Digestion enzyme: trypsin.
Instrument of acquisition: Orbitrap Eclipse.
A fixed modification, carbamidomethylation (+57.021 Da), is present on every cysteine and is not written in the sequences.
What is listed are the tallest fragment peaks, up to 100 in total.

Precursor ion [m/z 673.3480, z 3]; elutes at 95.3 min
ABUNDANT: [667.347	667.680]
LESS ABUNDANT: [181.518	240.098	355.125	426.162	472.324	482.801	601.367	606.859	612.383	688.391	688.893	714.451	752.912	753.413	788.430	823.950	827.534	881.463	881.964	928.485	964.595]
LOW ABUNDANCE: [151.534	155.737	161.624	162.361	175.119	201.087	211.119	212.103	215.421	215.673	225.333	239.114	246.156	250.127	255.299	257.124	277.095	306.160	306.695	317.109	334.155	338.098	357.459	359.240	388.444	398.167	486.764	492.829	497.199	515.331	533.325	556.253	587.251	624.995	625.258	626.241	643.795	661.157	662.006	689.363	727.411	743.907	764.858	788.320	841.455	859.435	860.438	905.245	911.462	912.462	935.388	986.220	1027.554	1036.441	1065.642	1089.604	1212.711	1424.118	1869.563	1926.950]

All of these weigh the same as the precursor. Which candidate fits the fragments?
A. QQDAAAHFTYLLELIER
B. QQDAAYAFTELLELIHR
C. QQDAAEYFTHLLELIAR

C - QQDAAEYFTHLLELIAR. b and y ions with a match: 6 for A, 6 for B and 19 for C.

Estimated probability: 0.99
Peak annotations:
667.680  prec-NH3³⁺
667.347  prec-H2O³⁺
714.451  y(6)
355.125  b(3)-NH3
788.430  y(13)²⁺
426.162  b(4)-NH3
881.964  y(15)²⁺ iso1
688.893  y(11)²⁺ iso1
753.413  y(12)²⁺ iso1
752.912  y(12)²⁺
688.391  y(11)²⁺
881.463  y(15)²⁺
827.534  y(7)
964.595  y(8)
823.950  y(14)²⁺
240.098  b(2)-NH3
472.324  y(4)
601.367  y(5)
606.859  y(10)²⁺
482.801  y(8)²⁺
533.325  y(9)²⁺
1065.642  y(9)
497.199  b(5)-NH3
359.240  y(3)
743.907  y(12)-H2O²⁺
788.320  b(7)-H2O
587.251  b(10)-H2O²⁺
239.114  b(2)-H2O
1212.711  y(10)
246.156  y(2)
764.858  b(13)-H2O²⁺
625.258  b(6)-H2O
1036.441  b(9)-H2O
935.388  b(8)-H2O
175.119  y(1)
643.795  b(11)-H2O²⁺
626.241  b(6)-NH3
257.124  b(2)
201.087  internal AE
Probably co-isolated: WFELLTSLVSNDPGVLAR, 3+, precursor 673.03. Ions: b(2) 334.155, y(5) 515.331, y(6) 612.383, b(5) 689.363, y(7) 727.411, y(8) 841.455, y(9) 928.485, y(10) 1027.554, b(9) 1089.604